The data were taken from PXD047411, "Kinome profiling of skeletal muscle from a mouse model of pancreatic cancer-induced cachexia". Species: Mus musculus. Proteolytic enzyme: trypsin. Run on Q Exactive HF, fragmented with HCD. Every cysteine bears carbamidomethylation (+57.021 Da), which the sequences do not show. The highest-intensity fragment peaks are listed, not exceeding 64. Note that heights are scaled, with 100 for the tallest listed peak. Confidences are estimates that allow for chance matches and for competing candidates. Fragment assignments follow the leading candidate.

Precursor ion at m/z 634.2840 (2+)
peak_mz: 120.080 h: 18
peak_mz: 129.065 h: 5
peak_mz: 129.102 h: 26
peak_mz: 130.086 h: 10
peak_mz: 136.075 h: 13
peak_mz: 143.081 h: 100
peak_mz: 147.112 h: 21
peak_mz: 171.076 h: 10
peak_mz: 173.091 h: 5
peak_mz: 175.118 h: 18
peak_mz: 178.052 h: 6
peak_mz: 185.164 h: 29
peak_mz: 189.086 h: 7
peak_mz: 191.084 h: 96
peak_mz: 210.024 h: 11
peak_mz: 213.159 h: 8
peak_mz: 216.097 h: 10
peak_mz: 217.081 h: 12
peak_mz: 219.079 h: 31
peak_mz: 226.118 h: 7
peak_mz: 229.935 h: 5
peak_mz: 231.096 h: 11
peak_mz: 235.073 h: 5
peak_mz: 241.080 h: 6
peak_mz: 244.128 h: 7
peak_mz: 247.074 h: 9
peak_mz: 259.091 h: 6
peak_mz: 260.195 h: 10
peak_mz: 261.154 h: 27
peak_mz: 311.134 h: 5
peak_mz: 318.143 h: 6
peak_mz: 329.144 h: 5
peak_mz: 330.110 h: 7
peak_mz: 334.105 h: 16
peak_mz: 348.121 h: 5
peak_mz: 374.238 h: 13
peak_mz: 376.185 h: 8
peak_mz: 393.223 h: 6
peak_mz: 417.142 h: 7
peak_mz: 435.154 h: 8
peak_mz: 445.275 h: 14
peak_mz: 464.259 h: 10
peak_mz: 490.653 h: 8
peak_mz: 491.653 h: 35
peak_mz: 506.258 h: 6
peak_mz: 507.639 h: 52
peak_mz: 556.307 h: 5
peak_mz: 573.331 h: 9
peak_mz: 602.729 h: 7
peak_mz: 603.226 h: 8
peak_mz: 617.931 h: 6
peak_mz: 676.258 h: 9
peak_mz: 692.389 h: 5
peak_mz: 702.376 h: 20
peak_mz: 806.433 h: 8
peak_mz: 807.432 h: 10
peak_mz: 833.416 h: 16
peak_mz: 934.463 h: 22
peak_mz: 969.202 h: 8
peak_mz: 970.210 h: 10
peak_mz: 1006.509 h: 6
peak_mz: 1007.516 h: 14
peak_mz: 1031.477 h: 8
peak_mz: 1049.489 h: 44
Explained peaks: 129.10 y1-H2O; 130.09 y1-NH3; 147.11 y1; 191.08 a2; 219.08 b2; 244.13 y2-NH3; 261.15 y2; 311.13 internal EQA-H2O; 329.14 internal EQA; 330.11 internal MDT-H2O; 334.11 b3; 348.12 internal MDT; 374.24 y3; 417.14 b4-H2O; 435.15 b4; 445.28 y4; 556.31 y5-NH3; 573.33 y5; 702.38 y6; 833.42 y7; 934.46 y8; 1031.48 y9-H2O; 1049.49 y9
Best candidate: SMDTMEQALNK
Reliability: 0.99
Formula: C50H86N14O20S2; Error: -3.9 ppm; Backbone bonds with an ion: 9 of 10; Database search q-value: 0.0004; Source protein: Nebulin (Neb, A0A571BF58)